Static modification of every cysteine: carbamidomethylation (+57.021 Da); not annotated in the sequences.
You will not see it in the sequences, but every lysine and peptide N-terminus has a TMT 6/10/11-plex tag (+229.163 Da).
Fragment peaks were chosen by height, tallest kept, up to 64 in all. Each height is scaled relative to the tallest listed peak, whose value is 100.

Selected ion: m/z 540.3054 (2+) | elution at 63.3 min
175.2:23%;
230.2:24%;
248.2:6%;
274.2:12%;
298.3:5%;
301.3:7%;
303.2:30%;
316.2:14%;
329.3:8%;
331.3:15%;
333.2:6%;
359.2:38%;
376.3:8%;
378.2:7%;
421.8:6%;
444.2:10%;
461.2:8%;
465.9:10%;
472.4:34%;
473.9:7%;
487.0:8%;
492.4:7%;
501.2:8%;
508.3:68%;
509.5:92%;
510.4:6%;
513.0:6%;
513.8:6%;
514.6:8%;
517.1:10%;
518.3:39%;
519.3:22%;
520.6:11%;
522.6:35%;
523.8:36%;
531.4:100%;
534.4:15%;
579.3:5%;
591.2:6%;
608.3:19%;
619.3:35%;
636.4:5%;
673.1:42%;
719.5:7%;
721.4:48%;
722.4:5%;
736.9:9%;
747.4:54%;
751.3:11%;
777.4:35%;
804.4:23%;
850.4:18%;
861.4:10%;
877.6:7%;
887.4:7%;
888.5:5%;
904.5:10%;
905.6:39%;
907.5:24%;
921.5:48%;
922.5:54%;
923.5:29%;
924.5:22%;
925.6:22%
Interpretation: EIFQGTR
Confidence in the match: confident
Elemental formula: C45[13C]4H79N12[15N]O14 | Error: -1.1 ppm | Cleavages seen: 6 of 6 | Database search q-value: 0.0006 | Protein: Uncharacterized protein (PAPYR_8975, A0ABQ8U9G1) | Position in protein: 181-187 | Species: Paratrimastix pyriformis
Annotated peaks: 175.2 y(1), 316.2 y(3)-NH3, 331.3 a(1), 333.2 y(3), 359.2 b(1), 444.2 a(2) or y(4)-NH3, 461.2 y(4), 472.4 b(2), 531.4 parent-H2O 2+, 608.3 y(5), 619.3 b(3), 719.5 a(4), 721.4 y(6), 722.4 y(6) 13C, 747.4 b(4), 804.4 b(5), 877.6 a(6), 887.4 b(6)-H2O, 905.6 b(6)

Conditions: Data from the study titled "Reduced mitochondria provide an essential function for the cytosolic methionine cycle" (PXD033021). The sample material stems from Paratrimastix pyriformis. Enzyme: trypsin. Acquisition details: instrument Orbitrap Fusion, fragmentation CID. Fragment m/z values are accurate only to about 0.5.